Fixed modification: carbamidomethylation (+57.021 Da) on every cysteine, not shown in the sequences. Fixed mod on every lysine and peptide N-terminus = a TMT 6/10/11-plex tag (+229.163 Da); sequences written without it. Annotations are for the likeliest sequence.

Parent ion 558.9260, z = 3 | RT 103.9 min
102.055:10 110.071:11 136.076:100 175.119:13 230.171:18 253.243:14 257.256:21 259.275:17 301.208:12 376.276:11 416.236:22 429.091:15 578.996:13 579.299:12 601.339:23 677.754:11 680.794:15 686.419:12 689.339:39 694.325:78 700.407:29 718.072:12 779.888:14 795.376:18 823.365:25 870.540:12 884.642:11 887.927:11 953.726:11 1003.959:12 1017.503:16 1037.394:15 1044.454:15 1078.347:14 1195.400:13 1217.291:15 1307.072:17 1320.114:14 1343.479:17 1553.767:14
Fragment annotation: [(175.119, "y1"), (689.339, "y6"), (301.208, "b1"), (416.236, "b2"), (579.299, "b3"), (694.325, "b4"), (823.365, "b5"), (795.376, "a5"), (102.055, "Imm-E"), (136.076, "Imm-Y"), (230.171, "tag ion")]
Potential peptides:
1. ADYDEYGPSICR (high, 99%)
Calculated mass: 1673.7558 Da
Precursor error: +0.2 ppm
Share of listed intensity explained: 45%
Bonds covered: 7 of 11
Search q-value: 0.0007
Order taken from the database: G7-C11

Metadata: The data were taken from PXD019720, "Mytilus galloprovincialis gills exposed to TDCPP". The sample comes from Mytilus galloprovincialis. Recorded for this sample: run type: fraction series; material: gills; mixed conditions: control, solvent control (acetone) and TDCPP 10 µg/L at 7 and 28 days; extract: high pH reversed-phase peptide fraction; fraction: fraction 1. Proteins were proteolysed with trypsin. The measurements were made on LTQ Orbitrap Elite.